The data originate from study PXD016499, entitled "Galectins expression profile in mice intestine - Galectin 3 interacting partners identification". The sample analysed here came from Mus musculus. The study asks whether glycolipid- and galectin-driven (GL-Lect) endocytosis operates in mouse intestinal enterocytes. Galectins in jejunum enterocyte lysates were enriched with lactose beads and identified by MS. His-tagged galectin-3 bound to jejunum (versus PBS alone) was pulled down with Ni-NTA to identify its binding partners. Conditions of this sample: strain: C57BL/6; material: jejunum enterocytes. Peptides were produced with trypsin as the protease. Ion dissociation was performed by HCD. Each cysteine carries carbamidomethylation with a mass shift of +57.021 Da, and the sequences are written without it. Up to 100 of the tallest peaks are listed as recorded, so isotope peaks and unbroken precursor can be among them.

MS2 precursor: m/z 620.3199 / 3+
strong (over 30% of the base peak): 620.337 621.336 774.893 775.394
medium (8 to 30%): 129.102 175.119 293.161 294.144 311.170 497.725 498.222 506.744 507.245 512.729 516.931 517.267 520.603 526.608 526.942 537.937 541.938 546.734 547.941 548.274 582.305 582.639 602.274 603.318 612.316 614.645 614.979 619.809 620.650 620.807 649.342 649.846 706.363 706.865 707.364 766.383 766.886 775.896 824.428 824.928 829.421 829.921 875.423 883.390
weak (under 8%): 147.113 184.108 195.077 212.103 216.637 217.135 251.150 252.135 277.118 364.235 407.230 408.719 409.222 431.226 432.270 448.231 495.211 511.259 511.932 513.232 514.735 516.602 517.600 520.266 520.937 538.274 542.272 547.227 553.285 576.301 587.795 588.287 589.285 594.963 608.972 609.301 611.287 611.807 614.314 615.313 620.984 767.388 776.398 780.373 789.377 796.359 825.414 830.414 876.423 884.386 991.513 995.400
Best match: NPVHNGHALLMQDTRR
Assignment confidence: very likely
Modifications: none | Molecular formula: C77H127N29O23S | Matched intensity: 40% | Cleavages seen: 7 of 15 | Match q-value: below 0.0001 | Neutral mass: 1857.938 Da | Residues the ladder does not order: G6-D13, T14-R15
Peak labels: 175.119: y1; 184.108: a2; 195.077: b2-NH3; 212.103: b2; 216.637: y3(2+); 293.161: b3-H2O; 294.144: b3-NH3; 311.170: b3; 432.270: y3; 448.231: b4; 516.931: y13(3+); 517.267: y13(3+) iso1; 517.600: y13(3+) iso2; 582.305: y15(3+); 582.639: y15(3+) iso1; 612.316: y10-NH3(2+); 614.314: precursor-H2O(3+); 614.645: precursor-NH3(3+); 614.979: precursor-NH3(3+) iso1; 615.313: precursor-NH3(3+) iso2; 649.342: y11(2+); 649.846: y11(2+) iso1; 706.363: y12(2+); 706.865: y12(2+) iso1; 707.364: y12(2+) iso2; 766.383: y13-NH3(2+); 766.886: y13-NH3(2+) iso1; 767.388: y13-NH3(2+) iso2; 774.893: y13(2+); 775.394: y13(2+) iso1; 775.896: y13(2+) iso2; 776.398: y13(2+) iso3; 824.428: y14(2+); 824.928: y14(2+) iso1